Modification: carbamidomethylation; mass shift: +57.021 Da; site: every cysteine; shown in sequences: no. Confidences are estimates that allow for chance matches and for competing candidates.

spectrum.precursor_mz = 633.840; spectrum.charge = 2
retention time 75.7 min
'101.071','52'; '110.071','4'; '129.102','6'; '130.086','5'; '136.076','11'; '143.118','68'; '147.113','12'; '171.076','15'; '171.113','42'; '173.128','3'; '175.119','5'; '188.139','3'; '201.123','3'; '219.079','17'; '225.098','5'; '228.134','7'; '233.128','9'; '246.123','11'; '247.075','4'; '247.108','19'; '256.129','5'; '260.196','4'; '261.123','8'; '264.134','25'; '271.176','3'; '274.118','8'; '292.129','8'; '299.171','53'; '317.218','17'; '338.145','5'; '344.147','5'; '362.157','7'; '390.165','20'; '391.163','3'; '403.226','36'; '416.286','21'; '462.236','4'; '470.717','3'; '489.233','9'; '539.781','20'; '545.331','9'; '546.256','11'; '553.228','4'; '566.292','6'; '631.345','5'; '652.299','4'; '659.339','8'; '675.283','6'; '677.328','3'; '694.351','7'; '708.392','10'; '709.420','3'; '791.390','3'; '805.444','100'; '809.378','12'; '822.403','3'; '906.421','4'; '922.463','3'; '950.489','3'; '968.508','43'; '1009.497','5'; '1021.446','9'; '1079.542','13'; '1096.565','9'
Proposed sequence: AVQYPYEVGIK
Match confidence: high
Also possible: none found
PTMs: none
Matched intensity: 77%
Taxon: Homo sapiens
Neutral mass: 1265.665 Da
Ions assigned:
mz,ion
147.11,y1
260.20,y2
317.22,y3
416.29,y4
545.33,y5
708.39,y6
805.44,y7
403.23,y7 2+
968.51,y8
1096.57,y9
171.11,b2
299.17,b3
462.24,b4
129.10,y1-H2O
130.09,y1-NH3
950.49,y8-H2O
1079.54,y9-NH3
539.78,y9-H2O 2+
143.12,a2
271.18,a3
228.13,int VQ
233.13,int YP-CO
261.12,int YP
264.13,int QY-CO
292.13,int QY
390.17,int PYE
489.23,int PYEV
546.26,int PYEVG
553.23,int YPYE
659.34,int PYEVGI
101.07,immonium Q
136.08,immonium Y

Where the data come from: Origin (species): Homo sapiens. Sample conditions: method: Q Exactive, LC-MS/MS. Fragmentation | HCD.